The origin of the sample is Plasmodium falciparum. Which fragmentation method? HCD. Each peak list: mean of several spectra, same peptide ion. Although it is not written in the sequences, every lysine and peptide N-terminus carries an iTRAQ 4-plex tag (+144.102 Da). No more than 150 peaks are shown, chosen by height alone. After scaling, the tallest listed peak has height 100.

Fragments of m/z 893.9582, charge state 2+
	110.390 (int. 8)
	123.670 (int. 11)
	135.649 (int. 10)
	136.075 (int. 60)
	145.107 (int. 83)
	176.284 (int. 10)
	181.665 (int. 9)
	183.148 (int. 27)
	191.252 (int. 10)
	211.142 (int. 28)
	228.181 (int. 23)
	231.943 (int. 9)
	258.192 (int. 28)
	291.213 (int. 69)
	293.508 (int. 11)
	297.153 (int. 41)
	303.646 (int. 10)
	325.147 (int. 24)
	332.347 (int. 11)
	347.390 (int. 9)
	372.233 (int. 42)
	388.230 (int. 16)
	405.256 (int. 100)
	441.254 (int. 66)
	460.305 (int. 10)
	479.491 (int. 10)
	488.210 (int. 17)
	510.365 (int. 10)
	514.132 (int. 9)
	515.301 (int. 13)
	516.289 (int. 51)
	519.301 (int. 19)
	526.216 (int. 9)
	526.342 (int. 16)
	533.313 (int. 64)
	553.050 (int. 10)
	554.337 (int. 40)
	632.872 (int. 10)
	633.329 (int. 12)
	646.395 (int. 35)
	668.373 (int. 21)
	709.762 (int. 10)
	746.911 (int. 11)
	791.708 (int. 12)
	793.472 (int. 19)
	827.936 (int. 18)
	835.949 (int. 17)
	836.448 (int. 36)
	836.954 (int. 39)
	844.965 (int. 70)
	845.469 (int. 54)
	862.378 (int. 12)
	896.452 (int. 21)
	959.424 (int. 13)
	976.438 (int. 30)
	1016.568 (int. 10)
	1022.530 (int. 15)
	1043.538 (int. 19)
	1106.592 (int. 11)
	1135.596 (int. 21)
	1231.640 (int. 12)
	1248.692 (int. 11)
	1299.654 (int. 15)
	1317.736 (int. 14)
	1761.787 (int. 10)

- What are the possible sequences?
  INS[+79.9663]LNNNFIQNK
Probability correct: 99%
Alternative assignments: none

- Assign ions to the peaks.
  291.213: y(1)+; 405.256: y(2)+; 533.313: y(3)+; 646.395: y(4)+; 793.472: y(5)+; 1135.596: y(8)+; 1248.692: y(9)+; 258.192: b(1)+; 372.233: b(2)+; 388.230: y(2)-NH3+; 515.301: y(3)-H2O+; 516.289: y(3)-NH3+; 1231.640: y(9)-NH3+; 441.254: b(3)-H3PO4+; 554.337: b(4)-H3PO4+; 668.373: b(5)-H3PO4+; 862.378: b(6)-H2O+; 896.452: b(7)-H3PO4+; 976.438: b(7)-H2O+; 1043.538: b(8)-H3PO4+; 844.965: precursor-H3PO4++; 145.107: cleaved tag; 845.469: precursor-H3PO4++ M+1